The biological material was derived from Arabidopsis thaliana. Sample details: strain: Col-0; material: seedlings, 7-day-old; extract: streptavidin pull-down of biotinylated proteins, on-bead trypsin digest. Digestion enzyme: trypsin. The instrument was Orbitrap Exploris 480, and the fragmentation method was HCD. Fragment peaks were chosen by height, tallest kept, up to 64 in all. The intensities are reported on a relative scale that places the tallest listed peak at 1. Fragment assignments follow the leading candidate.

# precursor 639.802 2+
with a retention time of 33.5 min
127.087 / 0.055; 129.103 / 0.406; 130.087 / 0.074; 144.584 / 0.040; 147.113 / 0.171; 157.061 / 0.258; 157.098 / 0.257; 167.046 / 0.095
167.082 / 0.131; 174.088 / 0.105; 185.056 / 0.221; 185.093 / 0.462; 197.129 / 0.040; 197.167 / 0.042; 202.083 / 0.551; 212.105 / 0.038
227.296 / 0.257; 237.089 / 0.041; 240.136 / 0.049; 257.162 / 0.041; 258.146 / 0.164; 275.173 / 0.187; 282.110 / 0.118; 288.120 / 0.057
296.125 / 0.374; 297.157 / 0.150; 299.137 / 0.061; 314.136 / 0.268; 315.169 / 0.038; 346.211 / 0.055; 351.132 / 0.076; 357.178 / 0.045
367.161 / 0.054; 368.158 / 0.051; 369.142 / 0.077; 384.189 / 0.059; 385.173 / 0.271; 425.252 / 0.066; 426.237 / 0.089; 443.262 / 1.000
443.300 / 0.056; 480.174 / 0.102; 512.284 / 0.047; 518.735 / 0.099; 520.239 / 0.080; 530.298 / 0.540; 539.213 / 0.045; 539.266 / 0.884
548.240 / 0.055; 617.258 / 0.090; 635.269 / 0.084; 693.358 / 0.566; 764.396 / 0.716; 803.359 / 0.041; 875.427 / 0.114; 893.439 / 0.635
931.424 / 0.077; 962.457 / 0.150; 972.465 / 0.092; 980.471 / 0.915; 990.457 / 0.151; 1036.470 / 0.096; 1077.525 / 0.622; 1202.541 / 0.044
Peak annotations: 147.113: y1, 275.173: y2, 346.211: y3, 443.262: y4, 530.298: y5, 693.358: y6, 764.396: y7, 893.439: y8, 980.471: y9, 1077.525: y10, 539.266: y10++, 202.083: b2, 299.137: b3, 129.103: y1-H2O, 130.087: y1-NH3, 257.162: y2-H2O, 258.146: y2-NH3, 425.252: y4-H2O, 426.237: y4-NH3, 512.284: y5-H2O, 875.427: y8-H2O, 962.457: y9-H2O, 185.056: b2-NH3, 282.110: b3-NH3, 368.158: b4-H2O, 369.142: b4-NH3, 174.088: a2, 157.098: int(PS-CO), 167.082: int(PS-H2O), 185.093: int(PS), 212.105: int(NP), 288.120: int(SEA), 296.125: int(PSE-H2O), 297.157: int(PAQ), 314.136: int(PSE), 384.189: int(SPAQ), 385.173: int(PSEA), 548.240: int(PSEAY), 635.269: int(PSEAYS)
Proposed sequence: SNPSEAYSPAQK, probability 99%
PTMs: none; Chemical formula: C54H83N15O21; Monoisotopic mass: 1277.5888 Da; Share of listed intensity explained: 84%; Backbone bonds with an ion: 10 of 11; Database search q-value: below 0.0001; Residues the ladder does not order: S1-N2